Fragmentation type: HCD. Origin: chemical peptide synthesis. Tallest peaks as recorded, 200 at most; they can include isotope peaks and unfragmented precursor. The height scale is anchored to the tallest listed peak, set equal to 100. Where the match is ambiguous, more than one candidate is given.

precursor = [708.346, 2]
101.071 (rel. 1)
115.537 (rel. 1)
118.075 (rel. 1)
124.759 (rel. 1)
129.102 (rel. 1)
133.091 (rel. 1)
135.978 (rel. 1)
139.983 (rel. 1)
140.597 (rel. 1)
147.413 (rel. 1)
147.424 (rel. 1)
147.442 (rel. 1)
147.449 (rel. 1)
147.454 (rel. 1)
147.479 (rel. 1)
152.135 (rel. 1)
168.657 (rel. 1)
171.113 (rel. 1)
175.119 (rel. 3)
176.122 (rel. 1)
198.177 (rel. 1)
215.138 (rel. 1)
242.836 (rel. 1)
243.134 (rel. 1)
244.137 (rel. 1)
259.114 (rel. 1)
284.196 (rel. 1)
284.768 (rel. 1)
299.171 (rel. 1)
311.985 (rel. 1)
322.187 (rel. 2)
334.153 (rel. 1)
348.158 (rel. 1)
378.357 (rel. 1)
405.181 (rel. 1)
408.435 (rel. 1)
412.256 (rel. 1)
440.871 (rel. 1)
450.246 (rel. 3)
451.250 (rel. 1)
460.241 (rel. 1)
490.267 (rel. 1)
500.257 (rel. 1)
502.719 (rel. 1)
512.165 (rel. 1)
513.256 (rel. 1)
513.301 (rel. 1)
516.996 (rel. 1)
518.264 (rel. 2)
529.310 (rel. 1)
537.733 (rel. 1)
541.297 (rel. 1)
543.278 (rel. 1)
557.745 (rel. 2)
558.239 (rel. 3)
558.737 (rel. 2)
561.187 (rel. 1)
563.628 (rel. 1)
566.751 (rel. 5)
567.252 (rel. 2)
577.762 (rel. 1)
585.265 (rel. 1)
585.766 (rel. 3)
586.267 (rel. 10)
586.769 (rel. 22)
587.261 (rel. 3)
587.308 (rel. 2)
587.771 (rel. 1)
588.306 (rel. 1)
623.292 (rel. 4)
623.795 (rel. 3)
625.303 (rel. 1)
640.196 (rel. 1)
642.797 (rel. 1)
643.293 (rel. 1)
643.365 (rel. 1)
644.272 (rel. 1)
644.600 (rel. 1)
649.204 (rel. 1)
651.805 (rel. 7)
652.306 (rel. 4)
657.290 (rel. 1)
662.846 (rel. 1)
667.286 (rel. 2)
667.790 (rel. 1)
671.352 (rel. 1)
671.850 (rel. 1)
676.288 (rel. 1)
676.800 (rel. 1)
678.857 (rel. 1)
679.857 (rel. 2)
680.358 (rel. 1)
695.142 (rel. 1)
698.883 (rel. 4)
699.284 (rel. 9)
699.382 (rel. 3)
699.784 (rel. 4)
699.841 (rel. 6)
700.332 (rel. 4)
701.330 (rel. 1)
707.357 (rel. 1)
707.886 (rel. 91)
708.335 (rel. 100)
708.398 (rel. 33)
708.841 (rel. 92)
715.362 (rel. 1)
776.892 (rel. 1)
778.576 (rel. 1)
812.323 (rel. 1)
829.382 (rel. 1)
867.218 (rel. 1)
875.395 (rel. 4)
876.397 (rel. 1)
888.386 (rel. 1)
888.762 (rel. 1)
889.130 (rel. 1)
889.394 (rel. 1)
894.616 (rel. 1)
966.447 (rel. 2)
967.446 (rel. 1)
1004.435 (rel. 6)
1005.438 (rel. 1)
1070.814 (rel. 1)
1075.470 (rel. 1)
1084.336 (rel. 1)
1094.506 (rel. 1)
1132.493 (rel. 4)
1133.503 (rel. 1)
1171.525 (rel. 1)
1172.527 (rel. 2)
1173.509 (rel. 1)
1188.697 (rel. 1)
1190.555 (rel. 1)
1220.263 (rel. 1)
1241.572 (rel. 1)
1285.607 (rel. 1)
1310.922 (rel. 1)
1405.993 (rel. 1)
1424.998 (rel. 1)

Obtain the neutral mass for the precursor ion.
1414.677 Da, the result of (m/z minus 1.00728) times 2.

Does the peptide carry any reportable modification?
Yes, the peptide is modified: carbamidomethylation on C6.

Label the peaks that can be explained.
| m/z | ion |
|---|---|
| 101.071 | immonium Q |
| 171.113 | b2 |
| 175.119 | y1 |
| 176.122 | y1 iso1 |
| 284.196 | b3 |
| 299.171 | int GIQ |
| 322.187 | y2 |
| 412.256 | b4 |
| 450.246 | y3 |
| 451.250 | y3 iso1 |
| 502.719 | y7^2+ |
| 513.301 | a5 |
| 541.297 | b5 |
| 557.745 | y8-18^2+ |
| 558.239 | y8-17^2+ |
| 558.737 | y8-17^2+ iso1 |
| 566.751 | y8^2+ |
| 567.252 | y8^2+ iso1 |
| 587.308 | y4 |
| 588.306 | y4 iso1 |
| 623.292 | y9^2+ |
| 623.795 | y9^2+ iso1 |
| 642.797 | y10-18^2+ |
| 643.293 | y10-17^2+ |
| 651.805 | y10^2+ |
| 652.306 | y10^2+ iso1 |
| 715.362 | y5 |
| 829.382 | b7 |
| 875.395 | y6 |
| 876.397 | y6 iso1 |
| 966.447 | b8 |
| 967.446 | b8 iso1 |
| 1004.435 | y7 |
| 1005.438 | y7 iso1 |
| 1094.506 | b9 |
| 1132.493 | y8 |
| 1133.503 | y8 iso1 |
| 1241.572 | b10 |

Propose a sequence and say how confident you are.
IGIQEC[Carbamidomethyl]QHQFR - 99%

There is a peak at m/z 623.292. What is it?
Ion: y9^2+. m/z: 623.292. Corresponds to the last 9 residues (IQECQHQFR), charge 2+.

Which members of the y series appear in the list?
y1, y2, y3, y4, y5, y6, y7, y8, y9 and y10.